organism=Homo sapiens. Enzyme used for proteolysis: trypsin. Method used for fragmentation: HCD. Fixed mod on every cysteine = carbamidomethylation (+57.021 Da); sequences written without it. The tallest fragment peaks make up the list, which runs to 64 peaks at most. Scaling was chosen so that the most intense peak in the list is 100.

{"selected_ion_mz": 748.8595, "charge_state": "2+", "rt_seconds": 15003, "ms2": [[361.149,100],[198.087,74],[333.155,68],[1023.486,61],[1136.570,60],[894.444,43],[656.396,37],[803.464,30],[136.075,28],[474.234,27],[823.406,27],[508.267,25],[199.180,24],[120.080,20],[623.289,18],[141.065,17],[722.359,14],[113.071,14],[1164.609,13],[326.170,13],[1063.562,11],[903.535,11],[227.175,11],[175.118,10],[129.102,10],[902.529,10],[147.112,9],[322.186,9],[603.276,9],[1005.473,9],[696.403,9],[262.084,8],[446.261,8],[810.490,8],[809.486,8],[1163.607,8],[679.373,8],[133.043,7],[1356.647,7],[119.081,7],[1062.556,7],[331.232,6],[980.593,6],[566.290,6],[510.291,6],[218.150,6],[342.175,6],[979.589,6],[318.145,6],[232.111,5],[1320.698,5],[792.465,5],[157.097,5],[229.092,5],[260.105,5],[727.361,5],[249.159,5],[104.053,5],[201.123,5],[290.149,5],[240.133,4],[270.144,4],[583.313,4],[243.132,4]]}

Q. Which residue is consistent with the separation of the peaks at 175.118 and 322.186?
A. The match is phenylalanine (F): gap 147.068, residue mass 147.068.

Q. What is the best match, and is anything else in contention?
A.
* [Carbamyl]-PGYLEATVDWFR	99%

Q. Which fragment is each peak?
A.
y1: 175.118
y2: 322.186
y3: 508.267
y4: 623.289
y5: 722.359
y6: 823.406
y7: 894.444
y8: 1023.486
y9: 1136.570
y11: 1356.647
b1: 141.065
b2: 198.087
b3: 361.149
b4: 474.234
b5: 603.276
y8-H2O: 1005.473
a1: 113.071
a3: 333.155
internal TV: 201.123
internal LE: 243.132
immonium F: 120.080
immonium Y: 136.075
Further peaks fit a co-eluting peptide: LINGGIAGLIGVTCVFPIDLAK, charge 3, m/z 747.76; its peaks: y1 147.112, y2 218.150, b2 227.175, y3 331.232, y4 446.261, y6 656.396, b8 696.403, y7 803.464, b9 809.486, y8 902.529, b11 979.589, y9 1062.556, y10 1163.607